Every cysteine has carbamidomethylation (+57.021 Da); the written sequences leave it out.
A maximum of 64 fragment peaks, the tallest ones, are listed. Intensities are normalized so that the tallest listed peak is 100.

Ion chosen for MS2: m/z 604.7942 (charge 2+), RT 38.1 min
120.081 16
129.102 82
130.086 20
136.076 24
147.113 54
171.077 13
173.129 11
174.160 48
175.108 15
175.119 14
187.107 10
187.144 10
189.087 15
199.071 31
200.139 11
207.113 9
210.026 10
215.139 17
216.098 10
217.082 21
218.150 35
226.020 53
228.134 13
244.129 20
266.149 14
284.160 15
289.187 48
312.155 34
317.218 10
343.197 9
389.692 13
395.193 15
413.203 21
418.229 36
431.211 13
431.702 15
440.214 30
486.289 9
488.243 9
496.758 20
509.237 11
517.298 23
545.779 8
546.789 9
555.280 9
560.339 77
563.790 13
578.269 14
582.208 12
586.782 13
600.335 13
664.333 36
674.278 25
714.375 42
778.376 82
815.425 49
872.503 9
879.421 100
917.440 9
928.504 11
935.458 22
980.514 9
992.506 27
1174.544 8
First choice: ESLTNM(ox)VEAAK
Match confidence: confident, 99%
Close rivals: none
Modified residues: oxidation on M6
Molecular formula: C49H85N13O20S
Calculated monoisotopic mass: 1207.5755 Da
Precursor error: -1.3 ppm
Matched intensity: 63%
Backbone bonds with an ion: 9 of 10
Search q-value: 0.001
Protein match: 5-methyltetrahydropteroyltriglutamate--homocysteine methyltransferase (MET6, P82610)
Protein positions: 751-761
Organism: Candida albicans
Observed mass: 1207.574 Da
Residues the ladder does not order: E1-S2
Peak annotations:
129.10,y1-H2O
130.09,y1-NH3
147.11,y1
187.14,internal LT-CO
189.09,a2
199.07,b2-H2O
200.14,y2-H2O
215.14,internal LT
216.10,internal TN
217.08,b2
218.15,y2
289.19,y3
312.16,b3-H2O
389.69,y7++
413.20,b4-H2O
418.23,y4
431.21,b4
431.70,y8-NH3++
440.21,y8++
488.24,y9-NH3++
496.76,y9++
517.30,y5
600.34,y6-CH4SO
664.33,y6
674.28,b6-H2O
714.38,y7-CH4SO
778.38,y7
815.43,y8-CH4SO
879.42,y8
928.50,y9-CH4SO
992.51,y9

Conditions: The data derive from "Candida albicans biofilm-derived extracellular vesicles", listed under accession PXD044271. In terms of species, the sample is from Candida albicans. Conditions of this sample: strain: SC5314; material: biofilm-derived extracellular vesicles; medium: RPMI 1640 with HEPES; time: 48 h biofilm growth. Enzymatic digestion was performed using trypsin. Tandem mass spectra were obtained on Q Exactive HF.